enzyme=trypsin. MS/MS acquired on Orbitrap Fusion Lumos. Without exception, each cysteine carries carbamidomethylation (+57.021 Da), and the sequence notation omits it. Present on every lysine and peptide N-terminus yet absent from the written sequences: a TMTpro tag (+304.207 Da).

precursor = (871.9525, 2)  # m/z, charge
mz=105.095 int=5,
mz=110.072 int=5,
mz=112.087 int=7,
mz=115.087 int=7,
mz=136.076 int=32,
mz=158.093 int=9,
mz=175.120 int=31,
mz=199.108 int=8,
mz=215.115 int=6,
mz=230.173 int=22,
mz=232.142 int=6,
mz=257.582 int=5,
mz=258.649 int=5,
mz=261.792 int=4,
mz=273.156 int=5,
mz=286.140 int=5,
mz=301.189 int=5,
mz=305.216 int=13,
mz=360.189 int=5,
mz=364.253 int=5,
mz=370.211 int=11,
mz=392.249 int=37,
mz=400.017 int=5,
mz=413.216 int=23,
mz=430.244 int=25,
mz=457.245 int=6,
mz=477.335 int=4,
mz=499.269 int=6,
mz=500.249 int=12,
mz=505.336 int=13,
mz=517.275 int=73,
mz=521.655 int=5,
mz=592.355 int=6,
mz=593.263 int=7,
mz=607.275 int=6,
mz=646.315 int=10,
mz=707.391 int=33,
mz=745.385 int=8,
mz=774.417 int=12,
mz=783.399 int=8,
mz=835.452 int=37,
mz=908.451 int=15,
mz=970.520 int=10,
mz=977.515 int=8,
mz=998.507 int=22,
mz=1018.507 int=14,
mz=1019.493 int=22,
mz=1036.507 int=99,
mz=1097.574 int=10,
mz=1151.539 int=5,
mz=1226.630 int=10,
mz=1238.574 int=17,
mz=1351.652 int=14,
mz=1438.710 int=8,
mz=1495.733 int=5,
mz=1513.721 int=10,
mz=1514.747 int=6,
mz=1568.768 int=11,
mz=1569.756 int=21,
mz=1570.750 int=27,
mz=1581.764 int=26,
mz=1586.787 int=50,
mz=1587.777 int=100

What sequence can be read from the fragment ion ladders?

The precursor ion (m/z 871.9525, charge 2+) has a neutral mass of 1741.890 Da.

y ladder as read from the C-terminus, with water plus a proton (19.018) as the base:
y1 175.120: +156.102 = R
y2 232.142: +57.022 = G
y4 430.244: +198.102 = perhaps P + T (order unknown)
y5 517.275: +87.031 = S
y6 646.315: +129.040 = E
y7 745.385: +99.070 = V
y8 908.451: +163.066 = Y
y9 1036.507: +128.056 = Q
y10 1151.539: +115.032 = D
y11 1238.574: +87.035 = S
y12 1351.652: +113.078 = L/I
From the last y ion to the whole peptide (MH+): 391.25 = S with the terminal +304.21

In the b series, reading runs from the N-terminus and begins at a proton (1.007):
b1 392.249: +391.242 = S with the terminal +304.21
b2 505.336: +113.087 = L/I
b3 592.355: +87.019 = S
b4 707.391: +115.036 = D
b5 835.452: +128.061 = Q
b6 998.507: +163.055 = Y
b7 1097.574: +99.067 = V
b8 1226.630: +129.056 = E
b(n) 1568.768: +342.138 = residues left unassigned
Subtracting water and the last b ion from MH+: 156.12 = R

So far the sequence reads SLSDQYVES<198.102>GR, with masses in place of the unread parts. Each L may be isoleucine.

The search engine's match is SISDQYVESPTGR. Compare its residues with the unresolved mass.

198.102: PT, 198.100 by calculation
The whole peptide comes to 1741.881 Da, against 1741.890 measured.

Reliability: high
Peak assignments:
- 112.087: imm R-NH3
- 136.076: imm Y
- 158.093: y1-NH3
- 175.120: y1
- 199.108: PT internal
- 215.115: y2-NH3
- 232.142: y2
- 286.140: SPT internal
- 305.216: cleaved tag
- 364.253: a1
- 392.249: b1
- 413.216: y4-NH3
- 430.244: y4
- 477.335: a2
- 499.269: y5-H2O
- 500.249: y5-NH3
- 505.336: b2
- 517.275: y5
- 592.355: b3
- 646.315: y6
- 707.391: b4
- 745.385: y7
- 835.452: b5
- 908.451: y8
- 970.520: a6
- 998.507: b6
- 1018.507: y9-H2O
- 1019.493: y9-NH3
- 1036.507: y9
- 1097.574: b7
- 1151.539: y10
- 1226.630: b8
- 1238.574: y11
- 1351.652: y12
- 1568.768: b12